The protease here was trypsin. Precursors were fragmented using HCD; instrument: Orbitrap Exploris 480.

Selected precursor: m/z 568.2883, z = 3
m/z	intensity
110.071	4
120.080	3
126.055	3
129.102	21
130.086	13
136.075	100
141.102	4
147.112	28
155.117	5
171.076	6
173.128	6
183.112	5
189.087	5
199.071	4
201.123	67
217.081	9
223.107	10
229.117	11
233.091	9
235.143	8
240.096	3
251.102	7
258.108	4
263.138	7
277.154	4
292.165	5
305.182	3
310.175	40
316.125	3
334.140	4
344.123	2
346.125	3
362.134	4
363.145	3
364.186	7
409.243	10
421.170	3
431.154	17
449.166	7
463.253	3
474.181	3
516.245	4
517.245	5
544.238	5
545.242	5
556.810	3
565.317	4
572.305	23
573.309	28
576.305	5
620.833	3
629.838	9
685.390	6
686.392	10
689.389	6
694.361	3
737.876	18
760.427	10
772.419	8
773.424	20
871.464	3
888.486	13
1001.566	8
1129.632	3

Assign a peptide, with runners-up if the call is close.
DLSEEQLQAIRDSAK [very strong]

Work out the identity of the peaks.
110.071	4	n/a
120.080	3	n/a
126.055	3	n/a
129.102	21	y1-H2O
130.086	13	y1-NH3
136.075	100	n/a
141.102	4	n/a
147.112	28	y1
155.117	5	n/a
171.076	6	n/a
173.128	6	n/a
183.112	5	n/a
189.087	5	n/a
199.071	4	n/a
201.123	67	a2
217.081	9	n/a
223.107	10	n/a
229.117	11	b2
233.091	9	n/a
235.143	8	n/a
240.096	3	n/a
251.102	7	n/a
258.108	4	n/a
263.138	7	n/a
277.154	4	n/a
292.165	5	n/a
305.182	3	y3
310.175	40	n/a
316.125	3	n/a
334.140	4	n/a
344.123	2	n/a
346.125	3	int(SEE)
362.134	4	n/a
363.145	3	n/a
364.186	7	n/a
409.243	10	n/a
421.170	3	n/a
431.154	17	n/a
449.166	7	n/a
463.253	3	n/a
474.181	3	int(SEEQ)
516.245	4	n/a
517.245	5	n/a
544.238	5	n/a
545.242	5	n/a
556.810	3	y10-NH3²⁺
565.317	4	y10²⁺
572.305	23	n/a
573.309	28	n/a
576.305	5	y5
620.833	3	y11-H2O²⁺
629.838	9	y11²⁺
685.390	6	n/a
686.392	10	n/a
689.389	6	y6
694.361	3	y12²⁺
737.876	18	y13²⁺
760.427	10	y7
772.419	8	n/a
773.424	20	n/a
871.464	3	y8-NH3
888.486	13	y8
1001.566	8	y9
1129.632	3	y10